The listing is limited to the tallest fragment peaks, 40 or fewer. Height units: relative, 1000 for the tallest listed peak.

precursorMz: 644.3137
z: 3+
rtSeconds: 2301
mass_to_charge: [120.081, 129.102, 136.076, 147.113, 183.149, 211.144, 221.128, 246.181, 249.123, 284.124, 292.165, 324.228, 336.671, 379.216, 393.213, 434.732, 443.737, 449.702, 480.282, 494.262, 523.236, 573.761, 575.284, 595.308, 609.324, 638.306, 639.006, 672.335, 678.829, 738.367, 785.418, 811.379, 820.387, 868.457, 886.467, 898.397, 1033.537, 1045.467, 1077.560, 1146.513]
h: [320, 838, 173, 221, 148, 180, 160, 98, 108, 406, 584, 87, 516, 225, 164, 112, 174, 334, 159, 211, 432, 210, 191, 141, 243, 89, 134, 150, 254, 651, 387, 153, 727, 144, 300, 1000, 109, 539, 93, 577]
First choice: YKPGEPITFC[Carbamidomethyl]EESFVK, probability 99%
PTMs: carbamidomethylation on C10
Elemental formula: C89H131N19O27S
Precursor mass error: +0.5 ppm
Explained intensity: 95%
Bond coverage: 11 of 15
Residues whose order the peaks leave open: Y1-K2, P3-E5, S13-F14
Fragment annotation: 147.113 = y1 | 246.181 = y2 | 480.282 = y4 | 609.324 = y5 | 738.367 = y6 | 898.397 = y7 | 449.702 = y7²⁺ | 1045.467 = y8 | 523.236 = y8²⁺ | 1146.513 = y9 | 573.761 = y9²⁺ | 678.829 = y11²⁺ | 820.387 = y14²⁺ | 292.165 = b2 | 575.284 = b5 | 672.335 = b6 | 336.671 = b6²⁺ | 785.418 = b7 | 393.213 = b7²⁺ | 886.467 = b8 | 443.737 = b8²⁺ | 1033.537 = b9 | 129.102 = y1-H2O | 811.379 = y14-H2O²⁺ | 868.457 = b8-H2O | 434.732 = b8-H2O²⁺ | 638.306 = p-H2O³⁺ | 183.149 = PI-CO internal | 211.144 = PI internal | 221.128 = TF-CO internal | 249.123 = TF internal | 284.124 = PGE internal | 494.262 = PGEPI internal | 595.308 = PGEPIT internal | 120.081 = immonium F | 136.076 = immonium Y

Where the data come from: Sample details: run type: standard. Fragmentation = HCD. Sample: chemically synthesised peptides.